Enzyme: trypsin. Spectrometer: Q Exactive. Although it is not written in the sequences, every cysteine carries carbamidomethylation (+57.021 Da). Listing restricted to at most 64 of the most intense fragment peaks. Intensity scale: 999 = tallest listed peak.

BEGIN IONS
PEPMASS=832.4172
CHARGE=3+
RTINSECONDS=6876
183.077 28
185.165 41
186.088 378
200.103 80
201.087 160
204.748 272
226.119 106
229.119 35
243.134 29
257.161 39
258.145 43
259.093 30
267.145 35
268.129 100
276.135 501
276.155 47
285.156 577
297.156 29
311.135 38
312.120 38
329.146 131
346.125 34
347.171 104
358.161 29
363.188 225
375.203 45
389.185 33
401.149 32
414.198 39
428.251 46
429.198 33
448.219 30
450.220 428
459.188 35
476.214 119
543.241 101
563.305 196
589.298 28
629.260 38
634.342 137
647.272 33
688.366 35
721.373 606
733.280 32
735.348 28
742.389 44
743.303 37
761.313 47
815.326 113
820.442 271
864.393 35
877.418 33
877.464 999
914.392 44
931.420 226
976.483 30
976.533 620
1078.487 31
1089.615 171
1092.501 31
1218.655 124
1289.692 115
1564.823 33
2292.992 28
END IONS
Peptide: NAVEESMAVFQAEIVGVSALSSEK
Probability: 0.99
Other candidates: -
Modified residues: none
Formula: C107H175N27O39S
Mass error: +1.5 ppm
Share of listed intensity explained: 88%
Bond coverage: 19 of 23
Assignments:
- internal-AE-H2O, 183.08
- b(2), 186.09
- internal-QA, 200.10
- internal-AE, 201.09
- internal-VE, 229.12
- internal-EI, 243.13
- a(3), 257.16
- y(2)-H2O, 258.15
- internal-EE, 259.09
- b(3)-H2O, 267.15
- b(3)-NH3, 268.13
- internal-FQ, 276.14
- y(2), 276.16
- b(3), 285.16
- internal-QAE-H2O, 311.14
- internal-QAE, 329.15
- internal-EES, 346.13
- internal-FQA, 347.17
- internal-VEE, 358.16
- y(3), 363.19
- internal-VFQ, 375.20
- internal-SMAV, 389.19
- b(4), 414.20
- internal-AVEE, 429.20
- y(4), 450.22
- internal-FQAE, 476.21
- b(5), 543.24
- y(5), 563.31
- y(6), 634.34
- y(7), 721.37
- b(7)-H2O, 743.30
- b(7), 761.31
- b(8)-NH3, 815.33
- y(8), 820.44
- y(9), 877.46
- b(9)-NH3, 914.39
- b(9), 931.42
- y(10), 976.53
- b(10), 1078.49
- y(11), 1089.62
- y(12), 1218.66
- y(13), 1289.69
- y(15), 1564.82